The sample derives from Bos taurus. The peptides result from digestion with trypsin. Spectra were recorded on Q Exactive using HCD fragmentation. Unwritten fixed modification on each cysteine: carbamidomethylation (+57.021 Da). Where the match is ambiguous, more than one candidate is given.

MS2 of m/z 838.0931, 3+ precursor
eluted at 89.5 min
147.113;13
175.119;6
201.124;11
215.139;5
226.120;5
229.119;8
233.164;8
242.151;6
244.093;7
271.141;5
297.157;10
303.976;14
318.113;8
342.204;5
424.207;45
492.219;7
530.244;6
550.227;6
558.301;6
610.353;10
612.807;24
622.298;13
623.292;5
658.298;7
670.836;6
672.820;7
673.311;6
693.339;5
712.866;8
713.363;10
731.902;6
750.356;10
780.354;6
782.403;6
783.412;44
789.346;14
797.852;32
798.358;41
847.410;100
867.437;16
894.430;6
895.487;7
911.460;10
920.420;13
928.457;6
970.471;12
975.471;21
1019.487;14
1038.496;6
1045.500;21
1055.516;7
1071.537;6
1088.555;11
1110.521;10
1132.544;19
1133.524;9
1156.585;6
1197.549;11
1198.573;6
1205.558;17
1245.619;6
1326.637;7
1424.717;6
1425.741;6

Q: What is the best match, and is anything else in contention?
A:
1. LSPAQLGDICVGNVLQPGAGATM[Oxidation]AR - almost certain, 99%

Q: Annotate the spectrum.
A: [(175.12, "y1"), (201.12, "b2"), (226.12, "int PGA"), (271.14, "int VGN"), (297.16, "int PAQ"), (424.21, "y9 2+"), (558.30, "y6-CH4SO"), (610.35, "b6"), (622.30, "y6"), (670.84, "y14-H2O 2+"), (693.34, "y7"), (750.36, "y8"), (782.40, "b8"), (783.41, "y9-CH4SO"), (847.41, "y9"), (895.49, "b9"), (975.47, "y10"), (1038.50, "b10-NH3"), (1055.52, "b10"), (1071.54, "y11-NH3"), (1088.56, "y11"), (1156.59, "y23 2+"), (1424.72, "b14")]